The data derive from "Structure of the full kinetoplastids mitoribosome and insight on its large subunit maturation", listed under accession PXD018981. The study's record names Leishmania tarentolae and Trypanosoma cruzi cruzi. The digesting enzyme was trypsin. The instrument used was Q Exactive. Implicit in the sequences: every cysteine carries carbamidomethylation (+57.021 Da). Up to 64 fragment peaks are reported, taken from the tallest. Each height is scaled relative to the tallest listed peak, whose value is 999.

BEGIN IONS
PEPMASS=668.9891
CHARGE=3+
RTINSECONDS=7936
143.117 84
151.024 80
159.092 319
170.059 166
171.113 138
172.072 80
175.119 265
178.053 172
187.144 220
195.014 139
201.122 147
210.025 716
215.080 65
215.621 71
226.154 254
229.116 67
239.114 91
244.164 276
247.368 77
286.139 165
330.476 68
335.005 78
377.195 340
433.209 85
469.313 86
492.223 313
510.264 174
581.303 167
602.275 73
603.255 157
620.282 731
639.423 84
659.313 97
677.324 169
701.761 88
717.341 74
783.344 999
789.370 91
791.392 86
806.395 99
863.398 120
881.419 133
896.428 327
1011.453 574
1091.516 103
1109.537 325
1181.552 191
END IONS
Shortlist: {"ETKGNFFGLDLYQDAMR": 0.99}
Mods: none
Theoretical neutral mass: 2003.9411 Da
Mass error: +2.2 ppm
Explained intensity: 57%
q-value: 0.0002
Measured neutral mass: 2003.945 Da
Order not shown by the fragments: E1-F6, A15-M16
Peak assignments: [(143.117, "int GL-CO"), (171.113, "int GL"), (172.072, "int GN"), (175.119, "y1"), (201.122, "int LD-CO"), (229.116, "int LD"), (286.139, "int GLD"), (377.195, "y3"), (433.209, "int FGLD"), (492.223, "y4"), (602.275, "y5-H2O"), (603.255, "y5-NH3"), (620.282, "y5"), (659.313, "b6-H2O"), (677.324, "b6"), (783.344, "y6"), (863.398, "b8-H2O"), (881.419, "b8"), (896.428, "y7"), (1011.453, "y8"), (1091.516, "b10-H2O"), (1181.552, "y10")]